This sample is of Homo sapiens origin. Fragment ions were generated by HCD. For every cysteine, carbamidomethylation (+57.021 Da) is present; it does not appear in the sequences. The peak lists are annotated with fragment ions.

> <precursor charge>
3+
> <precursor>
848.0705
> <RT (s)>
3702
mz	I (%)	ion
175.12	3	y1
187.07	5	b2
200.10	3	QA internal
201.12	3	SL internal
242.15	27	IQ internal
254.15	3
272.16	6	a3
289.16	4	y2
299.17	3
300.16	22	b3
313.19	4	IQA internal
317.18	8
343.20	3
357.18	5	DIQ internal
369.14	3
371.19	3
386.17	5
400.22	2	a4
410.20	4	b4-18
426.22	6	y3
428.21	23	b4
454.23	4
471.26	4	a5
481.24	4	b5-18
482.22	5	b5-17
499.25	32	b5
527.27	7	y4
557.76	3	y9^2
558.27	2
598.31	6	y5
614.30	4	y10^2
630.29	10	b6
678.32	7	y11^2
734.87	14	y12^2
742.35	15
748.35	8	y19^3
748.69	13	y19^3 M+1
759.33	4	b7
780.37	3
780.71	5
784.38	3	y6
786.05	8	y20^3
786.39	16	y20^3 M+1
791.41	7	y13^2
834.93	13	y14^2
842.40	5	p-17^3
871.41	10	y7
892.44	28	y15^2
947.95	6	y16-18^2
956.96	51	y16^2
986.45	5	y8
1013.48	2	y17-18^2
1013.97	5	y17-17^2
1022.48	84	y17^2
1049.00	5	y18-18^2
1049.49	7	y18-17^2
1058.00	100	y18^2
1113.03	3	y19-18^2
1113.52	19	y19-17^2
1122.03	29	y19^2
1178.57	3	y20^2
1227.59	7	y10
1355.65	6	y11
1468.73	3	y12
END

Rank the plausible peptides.
ADIQAMEDSLLQIQDSWATHNR (confidence 0.99)